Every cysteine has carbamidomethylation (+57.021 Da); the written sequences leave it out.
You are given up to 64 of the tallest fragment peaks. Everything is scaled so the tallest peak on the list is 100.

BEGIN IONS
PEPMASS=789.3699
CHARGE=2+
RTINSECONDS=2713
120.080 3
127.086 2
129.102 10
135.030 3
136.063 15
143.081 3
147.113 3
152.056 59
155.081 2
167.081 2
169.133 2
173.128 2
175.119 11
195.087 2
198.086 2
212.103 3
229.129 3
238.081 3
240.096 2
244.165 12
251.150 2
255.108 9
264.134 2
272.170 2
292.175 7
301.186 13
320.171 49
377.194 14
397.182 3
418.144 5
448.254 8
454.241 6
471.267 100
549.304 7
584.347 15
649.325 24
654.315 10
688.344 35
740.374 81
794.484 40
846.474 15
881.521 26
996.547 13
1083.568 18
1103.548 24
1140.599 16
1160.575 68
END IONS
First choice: AAS(ph)QGSDSPLLPAQR (very high)
Modified residues: phosphorylation on S3 | Formula: C62H105N20O26P | Explained intensity: 44% | Backbone bonds with an ion: 9 of 14 | Observed mass: 1576.725 Da | Order taken from the database: S3-Q4, P9-L10, P12-Q14
Peak labels:
b2: 143.081
y1: 175.119
b3-H3PO4: 212.103
b5-H3PO4: 397.182
y4-NH3: 454.241
y4: 471.267
y5: 584.347
prec-H3PO4++: 740.374
y7: 794.484
y8: 881.521
y9: 996.547
y10: 1083.568
y11: 1140.599

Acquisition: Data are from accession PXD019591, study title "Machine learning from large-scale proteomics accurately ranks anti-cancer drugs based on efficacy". Sampled organism(s): Homo sapiens. Urea lysis, trypsin digestion, Oasis HLB desalting, TiO2 phosphopeptide enrichment; LC-MS/MS on Dionex UltiMate 3000 with Q Exactive Plus, 60 min gradient, data-dependent HCD acquisition. Sample conditions: material: cancer cell line. The enzyme used for digestion was trypsin. Mass spectrometer used: Q Exactive Plus.